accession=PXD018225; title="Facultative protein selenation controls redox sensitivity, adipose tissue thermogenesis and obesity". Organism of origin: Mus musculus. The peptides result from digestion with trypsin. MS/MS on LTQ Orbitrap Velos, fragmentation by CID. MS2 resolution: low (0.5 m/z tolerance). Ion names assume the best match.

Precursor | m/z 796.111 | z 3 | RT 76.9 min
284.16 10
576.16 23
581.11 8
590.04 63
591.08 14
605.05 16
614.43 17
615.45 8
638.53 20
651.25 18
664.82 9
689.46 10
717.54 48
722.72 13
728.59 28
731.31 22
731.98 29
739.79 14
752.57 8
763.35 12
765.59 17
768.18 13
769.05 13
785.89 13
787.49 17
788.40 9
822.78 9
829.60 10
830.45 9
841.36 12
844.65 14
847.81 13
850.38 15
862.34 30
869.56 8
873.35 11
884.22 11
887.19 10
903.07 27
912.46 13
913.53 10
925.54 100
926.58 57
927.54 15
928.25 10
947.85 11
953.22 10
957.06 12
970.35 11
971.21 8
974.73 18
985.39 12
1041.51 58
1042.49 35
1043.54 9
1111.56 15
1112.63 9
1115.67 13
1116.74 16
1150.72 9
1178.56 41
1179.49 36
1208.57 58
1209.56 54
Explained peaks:
- y6+, 614.43
- y9+, 925.54
- y10+, 1111.56
- y11+, 1208.57
- y11++, 605.05
- b5+, 841.36
- b6+, 912.46
- b7+, 1041.51
- b8+, 1178.56
- b8++, 590.04
- b9++, 638.53
- b10++, 731.31
- b13++, 887.19
- b15++, 985.39
- y6+ 13C, 615.45
- y9+ 13C, 926.58
- b7+ 13C, 1042.49
- y10+ 13C, 1112.63
- b8+ 13C, 1179.49
- y11+ 13C, 1209.56
First choice: [TMT6plex]-LQQELAEHPWPTLPVGSVR
Probability correct: 99%
Calculated mass: 2385.3008 Da; Intensity explained: 51%; Bond coverage: 8 of 18; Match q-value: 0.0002; From protein: Polyamine-transporting ATPase 13A2 (Atp13a2, Q9CTG6); Location: 1151-1169; Taxon: Mus musculus; Measured neutral mass: 2385.311 Da